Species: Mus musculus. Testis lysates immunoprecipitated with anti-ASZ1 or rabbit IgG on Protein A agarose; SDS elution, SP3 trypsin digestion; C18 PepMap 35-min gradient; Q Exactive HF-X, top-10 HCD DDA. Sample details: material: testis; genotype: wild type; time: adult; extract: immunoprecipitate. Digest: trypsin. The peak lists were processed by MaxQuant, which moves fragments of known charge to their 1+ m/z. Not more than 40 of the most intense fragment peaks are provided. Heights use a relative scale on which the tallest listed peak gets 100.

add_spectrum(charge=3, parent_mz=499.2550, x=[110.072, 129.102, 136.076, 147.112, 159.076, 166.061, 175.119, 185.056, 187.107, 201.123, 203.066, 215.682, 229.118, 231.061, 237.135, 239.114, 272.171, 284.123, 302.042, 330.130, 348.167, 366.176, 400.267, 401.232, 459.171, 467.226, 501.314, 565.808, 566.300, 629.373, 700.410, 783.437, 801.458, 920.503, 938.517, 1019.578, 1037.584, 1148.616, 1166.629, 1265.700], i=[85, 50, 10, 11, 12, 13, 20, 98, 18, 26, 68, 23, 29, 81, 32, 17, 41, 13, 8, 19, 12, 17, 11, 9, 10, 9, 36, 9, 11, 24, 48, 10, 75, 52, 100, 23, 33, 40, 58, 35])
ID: DDVEVHTAQTKPR
Match probability: 99%
Lower-ranked matches: none close
PTMs: none | Molecular formula: C62H102N20O23 | Share of listed intensity explained: 78% | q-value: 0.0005 | Specificity: one end was not made by the enzyme
What each peak is:
- H immonium, 110.072
- y1, 175.119
- int. VE-CO, 201.123
- a2, 203.066
- int. VE, 229.118
- b2, 231.061
- int. VH, 237.135
- int. HT, 239.114
- y2, 272.171
- b3, 330.130
- int. EVH-H2O, 348.167
- int. EVH, 366.176
- y3, 400.267
- y7²⁺, 401.232
- b4, 459.171
- int. EVHT, 467.226
- y4, 501.314
- y5, 629.373
- y6, 700.410
- y7, 801.458
- y8-H2O, 920.503
- y8, 938.517
- y9-H2O, 1019.578
- y9, 1037.584
- y10-H2O, 1148.616
- y10, 1166.629
- y11, 1265.700